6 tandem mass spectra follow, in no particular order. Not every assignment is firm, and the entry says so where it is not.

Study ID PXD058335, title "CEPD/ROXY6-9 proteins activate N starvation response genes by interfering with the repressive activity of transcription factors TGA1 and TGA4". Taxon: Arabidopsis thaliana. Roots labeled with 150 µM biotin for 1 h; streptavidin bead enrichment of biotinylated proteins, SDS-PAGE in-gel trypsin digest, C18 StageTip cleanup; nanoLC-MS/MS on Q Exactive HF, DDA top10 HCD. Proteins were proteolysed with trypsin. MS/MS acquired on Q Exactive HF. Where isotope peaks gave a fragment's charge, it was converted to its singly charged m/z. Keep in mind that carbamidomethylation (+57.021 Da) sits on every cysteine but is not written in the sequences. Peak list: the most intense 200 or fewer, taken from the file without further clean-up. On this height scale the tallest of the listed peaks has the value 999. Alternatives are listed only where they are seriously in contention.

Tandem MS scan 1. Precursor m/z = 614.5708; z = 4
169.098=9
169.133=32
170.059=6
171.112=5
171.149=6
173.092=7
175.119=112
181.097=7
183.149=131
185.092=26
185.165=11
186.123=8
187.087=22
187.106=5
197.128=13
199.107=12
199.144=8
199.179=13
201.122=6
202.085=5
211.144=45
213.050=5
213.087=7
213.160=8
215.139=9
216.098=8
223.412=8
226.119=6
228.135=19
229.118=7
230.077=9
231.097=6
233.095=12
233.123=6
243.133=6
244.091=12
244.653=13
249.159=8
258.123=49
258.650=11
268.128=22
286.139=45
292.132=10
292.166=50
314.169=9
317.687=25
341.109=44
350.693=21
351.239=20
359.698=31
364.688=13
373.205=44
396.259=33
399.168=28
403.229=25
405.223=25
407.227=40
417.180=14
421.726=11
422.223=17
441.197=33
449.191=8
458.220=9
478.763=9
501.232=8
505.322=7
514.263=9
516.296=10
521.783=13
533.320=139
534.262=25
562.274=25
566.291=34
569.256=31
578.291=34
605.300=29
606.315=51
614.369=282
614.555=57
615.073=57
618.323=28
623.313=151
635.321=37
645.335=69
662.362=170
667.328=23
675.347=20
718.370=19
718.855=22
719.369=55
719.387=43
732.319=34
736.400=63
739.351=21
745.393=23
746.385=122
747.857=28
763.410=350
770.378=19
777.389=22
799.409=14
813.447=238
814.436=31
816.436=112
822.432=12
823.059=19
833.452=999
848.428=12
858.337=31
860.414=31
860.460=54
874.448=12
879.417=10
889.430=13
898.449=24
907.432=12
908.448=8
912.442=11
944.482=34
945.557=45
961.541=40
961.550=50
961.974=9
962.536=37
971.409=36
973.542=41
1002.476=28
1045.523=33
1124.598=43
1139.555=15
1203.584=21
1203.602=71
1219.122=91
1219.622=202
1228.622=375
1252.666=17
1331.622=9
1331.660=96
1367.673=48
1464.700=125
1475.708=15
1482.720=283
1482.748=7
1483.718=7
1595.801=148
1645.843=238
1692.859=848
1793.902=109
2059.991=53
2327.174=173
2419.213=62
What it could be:
* KGPLHETPIS[Formyl]DQYKPLGYLDR - very likely, 90%
Observed mass: 2454.254 Da
Peak annotations: b2-NH3 = 169.098, int LG = 171.112, y1 = 175.119, int TP-H2O = 181.097, int PL-CO = 183.149, b2 = 186.123, int TP = 199.107, int IS[Formyl]-CO = 201.122, int PL = 211.144, int ET-H2O = 213.087, int DQ-CO = 216.098, int IS[Formyl] = 229.118, int ET = 231.097, int DQ = 244.091, b5-NH3++ = 258.650, int YK = 292.166, y6-H2O++ = 359.698, b7-H2O++ = 373.205, b4 = 396.259, y3 = 403.229, int GPLH = 405.223, b8-H2O++ = 421.726, b8-NH3++ = 422.223, int PIS[Formyl]D = 441.197, b9-NH3++ = 478.763, a5 = 505.322, b5-NH3 = 516.296, b5 = 533.320, y4 = 566.291, int PIS[Formyl]DQ = 569.256, int PLHET = 578.291, y5-H2O = 605.300, y10-NH3++ = 618.323, y5 = 623.313, b6-NH3 = 645.335, b6 = 662.362, y11-H2O++ = 675.347, y6-NH3 = 719.369, int PIS[Formyl]DQY = 732.319, y6 = 736.400, b13-NH3++ = 739.351, b7-H2O = 745.393, b7-NH3 = 746.385, b13++ = 747.857, b7 = 763.410, y7-NH3 = 816.436, y7 = 833.452, b8 = 860.460, y8 = 961.550, y16++ = 961.974, b9 = 973.542, y9 = 1124.598, b11 = 1203.602, y10 = 1252.666, b12 = 1331.660, y11 = 1367.673, y12-H2O = 1464.700, y12 = 1482.720, y12 isotope = 1483.718, y13 = 1595.801, y14 = 1692.859, y15 = 1793.902, y17 = 2059.991, y20 = 2327.174

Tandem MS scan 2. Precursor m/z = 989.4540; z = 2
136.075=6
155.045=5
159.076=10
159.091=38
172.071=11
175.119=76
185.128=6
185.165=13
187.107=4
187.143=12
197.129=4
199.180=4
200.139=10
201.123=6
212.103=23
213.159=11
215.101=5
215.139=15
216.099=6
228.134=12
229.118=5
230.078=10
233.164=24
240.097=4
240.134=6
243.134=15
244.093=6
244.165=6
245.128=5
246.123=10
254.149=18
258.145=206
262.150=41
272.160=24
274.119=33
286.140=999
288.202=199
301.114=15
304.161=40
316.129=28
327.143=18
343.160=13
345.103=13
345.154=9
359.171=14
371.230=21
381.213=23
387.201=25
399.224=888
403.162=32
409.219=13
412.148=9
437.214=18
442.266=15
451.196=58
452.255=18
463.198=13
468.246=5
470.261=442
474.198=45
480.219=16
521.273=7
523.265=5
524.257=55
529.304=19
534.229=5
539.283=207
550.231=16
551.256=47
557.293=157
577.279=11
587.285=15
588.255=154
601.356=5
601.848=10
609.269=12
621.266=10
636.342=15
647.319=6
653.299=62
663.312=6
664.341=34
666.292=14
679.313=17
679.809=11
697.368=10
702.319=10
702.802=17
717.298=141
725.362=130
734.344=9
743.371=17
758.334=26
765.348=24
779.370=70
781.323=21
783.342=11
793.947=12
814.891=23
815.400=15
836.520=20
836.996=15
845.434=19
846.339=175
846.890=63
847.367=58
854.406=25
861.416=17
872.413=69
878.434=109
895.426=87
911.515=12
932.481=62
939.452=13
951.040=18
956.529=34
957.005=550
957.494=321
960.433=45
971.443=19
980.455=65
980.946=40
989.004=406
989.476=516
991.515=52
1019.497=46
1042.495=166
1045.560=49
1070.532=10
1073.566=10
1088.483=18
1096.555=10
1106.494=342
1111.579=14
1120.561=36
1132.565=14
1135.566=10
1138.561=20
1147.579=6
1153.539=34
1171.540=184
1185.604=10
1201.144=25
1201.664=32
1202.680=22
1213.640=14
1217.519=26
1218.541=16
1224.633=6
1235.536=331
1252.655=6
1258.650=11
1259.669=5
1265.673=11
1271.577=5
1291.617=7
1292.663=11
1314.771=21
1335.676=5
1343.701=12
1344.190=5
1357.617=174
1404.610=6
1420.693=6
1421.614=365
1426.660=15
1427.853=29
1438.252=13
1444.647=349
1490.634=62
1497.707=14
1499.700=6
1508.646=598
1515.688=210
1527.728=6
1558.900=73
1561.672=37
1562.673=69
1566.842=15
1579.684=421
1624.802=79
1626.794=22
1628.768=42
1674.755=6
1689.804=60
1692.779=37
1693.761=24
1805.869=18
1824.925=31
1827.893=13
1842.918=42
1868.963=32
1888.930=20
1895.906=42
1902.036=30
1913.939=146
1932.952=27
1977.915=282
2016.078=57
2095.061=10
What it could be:
* [Formyl]-SGLLASWEFLEEHM[Oxidation]ER - likely, 80%
* S[Formyl]GLLASWEFLEEHM[Oxidation]ER - long shot, 10%
Too few site-determining ions to place the modification firmly.
Protein: Acetyl-CoA carboxylase 1 (ACC1, Q38970); Species: Arabidopsis thaliana; Observed mass: 1976.893 Da
Peak annotations (first sequence): b2-H2O = 155.045, int AS = 159.076, immonium W = 159.091, y1 = 175.119, int LA = 185.128, int LE-CO = 215.139, int LE = 243.134, int SW-CO = 246.123, int LAS-H2O = 254.149, a3 = 258.145, int LAS = 272.160, int SW = 274.119, b3 = 286.140, y2 = 304.161, int WE = 316.129, int ASW-H2O = 327.143, int ASW = 345.154, a4 = 371.230, b4-H2O = 381.213, y3-CH4SO = 387.201, b4 = 399.224, int SWE = 403.162, a5 = 442.266, y3 = 451.196, int WEF = 463.198, b5 = 470.261, int ASWE = 474.198, y4-CH4SO = 524.257, b6-H2O = 539.283, int SWEF = 550.231, b6 = 557.293, y4 = 588.255, y9-H2O++ = 609.269, y5-CH4SO = 653.299, y10-NH3++ = 702.802, y5 = 717.298, b7-H2O = 725.362, b7 = 743.371, y13-CH4SO++ = 814.891, y13-CH4SO++ isotope = 815.400, y6 = 846.339, y13++ = 846.890, b8-H2O = 854.406, b8 = 872.413, y7-CH4SO = 895.426, precursor-H2O++ = 980.455, y8-CH4SO = 1042.495, y8-H2O = 1088.483, y8 = 1106.494, b10 = 1132.565, y9-CH4SO = 1171.540, y9-H2O = 1217.519, y9 = 1235.536, y10-CH4SO = 1357.617, y10 = 1421.614, y11-CH4SO = 1444.647, y11-H2O = 1490.634, y11 = 1508.646, y12-CH4SO = 1515.688, y12-H2O = 1561.672, y12-H2O isotope = 1562.673, y12 = 1579.684, y13-CH4SO = 1628.768, b14 = 1674.755, y13 = 1692.779

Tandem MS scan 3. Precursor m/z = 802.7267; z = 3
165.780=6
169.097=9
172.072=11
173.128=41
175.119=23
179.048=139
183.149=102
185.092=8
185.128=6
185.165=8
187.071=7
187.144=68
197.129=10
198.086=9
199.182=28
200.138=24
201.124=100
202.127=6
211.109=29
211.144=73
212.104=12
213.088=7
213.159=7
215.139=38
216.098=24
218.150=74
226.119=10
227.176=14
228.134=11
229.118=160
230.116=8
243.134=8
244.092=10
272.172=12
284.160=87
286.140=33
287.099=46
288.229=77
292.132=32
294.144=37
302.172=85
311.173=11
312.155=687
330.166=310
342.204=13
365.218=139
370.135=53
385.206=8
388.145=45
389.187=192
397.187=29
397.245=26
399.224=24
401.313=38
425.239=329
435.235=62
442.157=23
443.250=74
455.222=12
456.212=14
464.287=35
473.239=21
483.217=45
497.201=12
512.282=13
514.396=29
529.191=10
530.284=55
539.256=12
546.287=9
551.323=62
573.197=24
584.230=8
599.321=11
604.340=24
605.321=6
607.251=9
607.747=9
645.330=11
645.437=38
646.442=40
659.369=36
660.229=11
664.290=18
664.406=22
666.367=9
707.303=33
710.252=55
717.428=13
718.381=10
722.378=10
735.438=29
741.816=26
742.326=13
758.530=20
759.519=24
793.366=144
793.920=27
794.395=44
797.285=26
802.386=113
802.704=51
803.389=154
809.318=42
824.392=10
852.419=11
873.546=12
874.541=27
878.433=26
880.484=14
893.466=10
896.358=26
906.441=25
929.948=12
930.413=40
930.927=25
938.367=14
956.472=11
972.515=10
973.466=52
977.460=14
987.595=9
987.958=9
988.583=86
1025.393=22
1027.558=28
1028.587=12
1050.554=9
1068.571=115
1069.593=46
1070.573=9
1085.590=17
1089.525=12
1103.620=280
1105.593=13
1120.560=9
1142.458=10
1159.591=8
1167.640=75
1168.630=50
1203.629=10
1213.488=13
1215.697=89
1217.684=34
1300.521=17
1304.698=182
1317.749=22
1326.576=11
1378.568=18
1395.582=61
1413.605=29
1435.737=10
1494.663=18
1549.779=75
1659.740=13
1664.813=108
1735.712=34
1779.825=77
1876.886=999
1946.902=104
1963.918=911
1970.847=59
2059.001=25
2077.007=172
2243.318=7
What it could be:
* [Formyl]-SLTLSPDDNMHVEGFALSVFAK - likely, 80%
* S[Formyl]LTLSPDDNMHVEGFALSVFAK - long shot, 10%
Too few site-determining ions to place the modification firmly.
Observed mass: 2405.158 Da
Peak annotations (first sequence): int SP = 185.092, int AL = 185.128, int EG = 187.071, int LT-CO = 187.144, int LT-H2O = 197.129, y2-H2O = 200.138, a2 = 201.124, a2 isotope = 202.127, b2-H2O = 211.109, int PD = 213.088, int LT = 215.139, y2 = 218.150, b2 = 229.118, int VEG = 286.140, a3 = 302.172, b3-H2O = 312.155, b3 = 330.166, y3 = 365.218, int TLSP = 399.224, b4-H2O = 425.239, int PDDN = 442.157, b4 = 443.250, y4 = 464.287, b5 = 530.284, y5 = 551.323, int PDDNM = 573.197, y6 = 664.406, int PDDNMH = 710.252, y7-H2O = 717.428, y7 = 735.438, y15-NH3++ = 824.392, y17-H2O++ = 929.948, y18-H2O++ = 973.466, y10-H2O = 1050.554, y10 = 1068.571, y20++ = 1089.525, y11 = 1167.640, y12 = 1304.698, y13 = 1435.737, y14 = 1549.779, y15 = 1664.813, y16 = 1779.825, y17 = 1876.886, y18-NH3 = 1946.902, y18 = 1963.918, y19-H2O = 2059.001, y19 = 2077.007

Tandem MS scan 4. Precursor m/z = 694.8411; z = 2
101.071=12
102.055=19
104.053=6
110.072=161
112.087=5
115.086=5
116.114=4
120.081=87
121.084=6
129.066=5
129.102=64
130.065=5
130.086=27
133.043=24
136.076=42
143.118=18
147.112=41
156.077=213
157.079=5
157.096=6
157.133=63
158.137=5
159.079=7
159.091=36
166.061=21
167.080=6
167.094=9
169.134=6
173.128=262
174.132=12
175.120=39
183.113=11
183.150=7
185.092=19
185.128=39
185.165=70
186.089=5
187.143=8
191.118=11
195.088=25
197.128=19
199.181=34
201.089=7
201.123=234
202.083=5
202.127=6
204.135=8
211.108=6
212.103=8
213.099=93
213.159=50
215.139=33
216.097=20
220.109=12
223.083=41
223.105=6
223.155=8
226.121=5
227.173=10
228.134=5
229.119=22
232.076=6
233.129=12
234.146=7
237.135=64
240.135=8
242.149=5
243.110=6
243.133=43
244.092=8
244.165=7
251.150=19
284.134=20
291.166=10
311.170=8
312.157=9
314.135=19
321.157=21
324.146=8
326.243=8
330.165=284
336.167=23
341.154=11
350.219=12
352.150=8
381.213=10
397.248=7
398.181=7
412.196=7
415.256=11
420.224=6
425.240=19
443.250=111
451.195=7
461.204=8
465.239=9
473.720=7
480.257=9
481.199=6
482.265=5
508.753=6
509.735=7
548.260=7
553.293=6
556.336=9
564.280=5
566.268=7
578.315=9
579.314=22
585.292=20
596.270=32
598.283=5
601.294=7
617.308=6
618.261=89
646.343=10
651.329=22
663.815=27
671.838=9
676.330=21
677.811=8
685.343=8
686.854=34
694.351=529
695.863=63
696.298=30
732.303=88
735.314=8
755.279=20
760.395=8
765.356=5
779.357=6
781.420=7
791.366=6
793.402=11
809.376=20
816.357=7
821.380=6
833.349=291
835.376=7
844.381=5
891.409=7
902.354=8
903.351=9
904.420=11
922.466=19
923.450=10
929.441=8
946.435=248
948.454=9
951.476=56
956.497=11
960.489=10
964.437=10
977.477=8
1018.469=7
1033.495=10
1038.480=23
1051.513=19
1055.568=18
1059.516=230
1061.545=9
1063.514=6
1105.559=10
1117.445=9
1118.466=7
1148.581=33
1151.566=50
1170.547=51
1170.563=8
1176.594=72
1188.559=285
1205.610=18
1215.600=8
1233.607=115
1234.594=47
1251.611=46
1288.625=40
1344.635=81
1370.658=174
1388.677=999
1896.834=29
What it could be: no reliable match
Observed mass: 1387.668 Da

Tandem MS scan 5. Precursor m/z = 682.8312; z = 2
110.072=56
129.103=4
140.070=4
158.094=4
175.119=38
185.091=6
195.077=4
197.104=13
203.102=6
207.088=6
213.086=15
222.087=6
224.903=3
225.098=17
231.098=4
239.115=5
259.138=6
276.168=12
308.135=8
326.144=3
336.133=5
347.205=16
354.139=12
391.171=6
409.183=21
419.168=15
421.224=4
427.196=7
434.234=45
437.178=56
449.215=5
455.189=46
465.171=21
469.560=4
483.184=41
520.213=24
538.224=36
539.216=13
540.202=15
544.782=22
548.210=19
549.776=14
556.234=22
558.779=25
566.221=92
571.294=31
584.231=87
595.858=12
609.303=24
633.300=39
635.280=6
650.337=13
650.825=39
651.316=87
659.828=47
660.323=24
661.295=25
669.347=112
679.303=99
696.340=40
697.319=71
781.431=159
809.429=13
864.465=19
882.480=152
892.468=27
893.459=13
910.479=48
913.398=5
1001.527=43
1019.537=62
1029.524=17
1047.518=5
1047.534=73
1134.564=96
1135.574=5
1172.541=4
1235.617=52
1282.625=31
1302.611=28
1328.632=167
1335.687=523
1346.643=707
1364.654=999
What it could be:
* ETS[Formyl]HTLPHSATR - toss-up, 60%
* ETSHT[Formyl]LPHSATR - long shot, 25%
Too few site-determining ions to place the modification firmly.
Protein: Phenylalanine ammonia-lyase 1 (PAL1, P35510); Species: Arabidopsis thaliana; Observed mass: 1363.648 Da
Peak annotations (first sequence): immonium H = 110.072, y1-NH3 = 158.094, y1 = 175.119, a2 = 203.102, b2-H2O = 213.086, b2 = 231.098, y2-NH3 = 259.138, y2 = 276.168, int TS[Formyl]H-H2O = 336.133, y3 = 347.205, int TS[Formyl]H = 354.139, y4 = 434.234, a4 = 455.189, b4-H2O = 465.171, b4 = 483.184, a5 = 556.234, y10-H2O++ = 558.779, b5-H2O = 566.221, y5 = 571.294, b5 = 584.231, y11-H2O++ = 609.303, y6-H2O = 650.337, y6-NH3 = 651.316, b6-H2O = 679.303, b6 = 697.319, y7 = 781.431, y8-H2O = 864.465, y8 = 882.480, y9-H2O = 1001.527, y9 = 1019.537, y10 = 1134.564, y10 isotope = 1135.574, b11-H2O = 1172.541, y11 = 1235.617, precursor = 1364.654

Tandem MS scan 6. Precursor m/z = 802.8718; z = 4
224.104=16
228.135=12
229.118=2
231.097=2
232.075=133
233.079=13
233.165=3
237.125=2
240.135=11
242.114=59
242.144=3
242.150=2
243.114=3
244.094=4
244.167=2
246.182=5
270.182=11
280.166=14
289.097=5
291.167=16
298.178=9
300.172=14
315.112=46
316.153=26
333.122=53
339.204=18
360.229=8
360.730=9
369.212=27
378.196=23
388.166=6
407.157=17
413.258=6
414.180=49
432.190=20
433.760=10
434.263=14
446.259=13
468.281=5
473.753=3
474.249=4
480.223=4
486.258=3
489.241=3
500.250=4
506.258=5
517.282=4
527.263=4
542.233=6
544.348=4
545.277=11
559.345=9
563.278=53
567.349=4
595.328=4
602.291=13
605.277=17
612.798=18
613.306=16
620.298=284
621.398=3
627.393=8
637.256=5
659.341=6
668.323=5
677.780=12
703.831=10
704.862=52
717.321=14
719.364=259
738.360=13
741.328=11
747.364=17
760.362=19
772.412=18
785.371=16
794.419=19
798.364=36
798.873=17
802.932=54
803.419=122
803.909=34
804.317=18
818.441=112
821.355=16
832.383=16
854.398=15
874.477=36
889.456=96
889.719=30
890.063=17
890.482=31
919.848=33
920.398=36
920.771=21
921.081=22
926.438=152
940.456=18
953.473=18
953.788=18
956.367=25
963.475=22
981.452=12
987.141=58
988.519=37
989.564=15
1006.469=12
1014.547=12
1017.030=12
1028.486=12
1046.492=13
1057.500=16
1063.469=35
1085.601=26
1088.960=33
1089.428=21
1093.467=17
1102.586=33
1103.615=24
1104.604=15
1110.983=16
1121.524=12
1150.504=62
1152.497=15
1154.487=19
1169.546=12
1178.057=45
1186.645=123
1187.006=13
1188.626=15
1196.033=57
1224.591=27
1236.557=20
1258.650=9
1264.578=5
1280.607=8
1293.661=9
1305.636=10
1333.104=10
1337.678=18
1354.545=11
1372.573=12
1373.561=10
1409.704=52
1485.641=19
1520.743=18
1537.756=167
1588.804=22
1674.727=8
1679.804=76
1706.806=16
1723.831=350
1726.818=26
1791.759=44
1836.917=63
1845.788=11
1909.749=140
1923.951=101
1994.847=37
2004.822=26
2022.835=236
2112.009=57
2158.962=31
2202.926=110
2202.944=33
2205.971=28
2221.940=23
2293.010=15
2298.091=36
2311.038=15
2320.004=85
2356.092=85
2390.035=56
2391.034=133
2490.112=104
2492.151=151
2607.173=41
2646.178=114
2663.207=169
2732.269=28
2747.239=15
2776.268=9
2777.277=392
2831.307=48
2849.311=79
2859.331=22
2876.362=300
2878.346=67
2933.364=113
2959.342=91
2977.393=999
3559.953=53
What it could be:
* ACTVLGDHGGEGMSLWEALPTVAVVGGQSSGK plus a calcium ion in place of two protons (+37.947 Da), site not determined - very likely, 90%
Protein: Phragmoplastin DRP1C (DRP1C, Q8LF21); Species: Arabidopsis thaliana; Observed mass: 3207.458 Da
Peak annotations: b2 = 232.075, b2 isotope = 233.079, int GGE = 244.094, int VLG = 270.182, int PTV-H2O = 280.166, y3 = 291.167, int PTV = 298.178, int LW = 300.172, b3-H2O = 315.112, b3 = 333.122, int PTVA = 369.212, y4 = 378.196, b4-H2O = 414.180, b4 = 432.190, int PTVAV = 468.281, y11-NH3++ = 486.258, y5 = 506.258, a5 = 517.282, b5-H2O = 527.263, b5 = 545.277, y6 = 563.278, int PTVAVV = 567.349, b6 = 602.291, y7 = 620.298, b14-H2O++ = 677.780, b7 = 717.321, y8 = 719.364, y16-H2O++ = 760.362, precursor-H2O++++ = 798.364, y9 = 818.441, b17++ = 919.848, y28+++ = 926.438, y19-H2O++ = 953.473, y31+++ = 1046.492, b21++ = 1110.983, b12 = 1154.487, y24-NH3++ = 1169.546, y24++ = 1178.057, y13 = 1186.645, b23-H2O++ = 1187.006, b23++ = 1196.033, b24-H2O++ = 1236.557, b14-H2O = 1354.545, b14 = 1372.573, b15 = 1485.641, y16-NH3 = 1520.743, y16 = 1537.756, y17-NH3 = 1706.806, y17 = 1723.831, y18 = 1836.917, b18 = 1909.749, y19 = 1923.951, a19 = 1994.847, b19-H2O = 2004.822, b19 = 2022.835, y21 = 2112.009, b21-H2O = 2202.926, y23 = 2298.091, b22 = 2320.004, b23 = 2391.034, b24 = 2490.112, y25 = 2492.151, y26 = 2607.173, b26 = 2646.178, y28 = 2777.277, b28 = 2831.307, y29-NH3 = 2859.331, y29 = 2876.362, y30 = 2977.393